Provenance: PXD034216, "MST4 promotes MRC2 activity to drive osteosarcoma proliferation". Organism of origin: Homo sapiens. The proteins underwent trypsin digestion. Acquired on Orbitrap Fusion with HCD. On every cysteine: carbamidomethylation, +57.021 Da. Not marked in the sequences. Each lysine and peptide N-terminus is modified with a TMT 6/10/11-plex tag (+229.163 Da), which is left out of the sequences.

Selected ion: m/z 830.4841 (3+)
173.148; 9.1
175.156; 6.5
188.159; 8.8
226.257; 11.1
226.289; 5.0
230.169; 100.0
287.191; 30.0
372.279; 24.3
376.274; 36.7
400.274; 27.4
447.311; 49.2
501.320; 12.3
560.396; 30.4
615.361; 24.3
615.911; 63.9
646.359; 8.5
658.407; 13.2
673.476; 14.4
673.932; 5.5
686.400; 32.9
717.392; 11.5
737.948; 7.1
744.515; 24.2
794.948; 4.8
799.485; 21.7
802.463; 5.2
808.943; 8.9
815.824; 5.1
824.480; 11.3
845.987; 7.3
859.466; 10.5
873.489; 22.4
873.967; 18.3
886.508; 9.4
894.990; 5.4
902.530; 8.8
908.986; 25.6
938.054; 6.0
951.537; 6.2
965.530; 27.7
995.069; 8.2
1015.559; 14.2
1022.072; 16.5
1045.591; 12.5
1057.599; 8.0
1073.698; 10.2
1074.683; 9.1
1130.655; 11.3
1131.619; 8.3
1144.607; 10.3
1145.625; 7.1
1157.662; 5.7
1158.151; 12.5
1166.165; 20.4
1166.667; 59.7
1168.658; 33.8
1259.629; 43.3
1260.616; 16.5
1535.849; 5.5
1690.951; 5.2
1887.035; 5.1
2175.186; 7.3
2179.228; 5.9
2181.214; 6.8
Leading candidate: GITNALSEEDKEALIAK, firm, 99%
Modified residues: only the fixed ones | Error: -2.1 ppm | Explained intensity: 67% | Cleavages seen: 16 of 16 | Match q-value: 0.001 | Organism: Homo sapiens | Specificity: one end was not made by the enzyme | Order not fixed by the main ion series: none
Assigned peaks: intact tag 230.169, y7²⁺ 615.911, y2 447.311, b10 1259.629, y1 376.274, b5 686.400, y3 560.396, b1 287.191, b14²⁺ 965.530, b2 400.274, b13²⁺ 908.986, b4 615.361, a2 372.279, y5 744.515, b6 799.485, b15²⁺ 1022.072, y4 673.476, b8 1015.559, a5 658.407, y15²⁺ 1045.591, b3 501.320, precursor-H2O³⁺ 824.480, b9 1144.607, b7 886.508, b11²⁺ 808.943, y12²⁺ 902.530, y14²⁺ 995.069, b16²⁺ 1057.599, y11²⁺ 845.987, y9²⁺ 737.948, y13²⁺ 938.054, y11 1690.951, y10²⁺ 802.463